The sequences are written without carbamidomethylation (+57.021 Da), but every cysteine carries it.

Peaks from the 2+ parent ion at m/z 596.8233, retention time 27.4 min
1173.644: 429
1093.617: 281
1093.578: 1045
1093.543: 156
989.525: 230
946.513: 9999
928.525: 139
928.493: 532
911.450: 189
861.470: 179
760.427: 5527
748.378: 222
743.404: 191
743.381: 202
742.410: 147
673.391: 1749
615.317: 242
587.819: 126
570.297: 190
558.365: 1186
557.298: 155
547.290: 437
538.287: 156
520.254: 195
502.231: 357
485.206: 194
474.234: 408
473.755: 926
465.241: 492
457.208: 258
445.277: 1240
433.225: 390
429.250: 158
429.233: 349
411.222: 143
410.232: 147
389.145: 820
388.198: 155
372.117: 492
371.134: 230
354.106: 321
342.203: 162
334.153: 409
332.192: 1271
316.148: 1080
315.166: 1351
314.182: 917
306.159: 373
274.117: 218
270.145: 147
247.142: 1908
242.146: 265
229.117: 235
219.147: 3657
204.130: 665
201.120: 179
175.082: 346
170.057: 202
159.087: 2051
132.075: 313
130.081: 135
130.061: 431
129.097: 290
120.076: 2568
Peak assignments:
204.130,y2 +GK
332.192,y3 +Q
445.277,y4 +L
558.365,y5 +L
673.391,y6 +D
760.427,y7 +S
946.513,y8 +W
473.755,y8²⁺
1093.578,y9 +F
547.290,y9²⁺
247.142,b2 +VF
433.225,b3 +W
520.254,b4 +S
748.378,b6 +DL
989.525,b8 +LQ
314.182,y3-H2O
315.166,y3-NH3
742.410,y7-H2O
743.404,y7-NH3
928.493,y8-H2O
465.241,y8-NH3²⁺
538.287,y9-H2O²⁺
219.147,a2
587.819,prec-H2O²⁺
229.117,internal-DL
274.117,internal-WS
342.203,internal-DLL
371.134,internal-WSD-H2O
389.145,internal-WSD
502.231,internal-WSDL
First choice: VFWSDLLQGK
Certainty: 0.99
Modified residues: none
Theoretical neutral mass: 1191.6288 Da
Precursor mass error: +2.7 ppm
Explained intensity: 73%
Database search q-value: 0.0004
Measured neutral mass: 1191.632 Da
Order not fixed by the main ion series: G9-K10

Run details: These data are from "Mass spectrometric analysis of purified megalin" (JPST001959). Origin (species): Rattus rattus. Sample conditions: extract: purified megalin with co-purified proteins. The proteins had been digested by trypsin. Data acquired on TripleTOF 5600.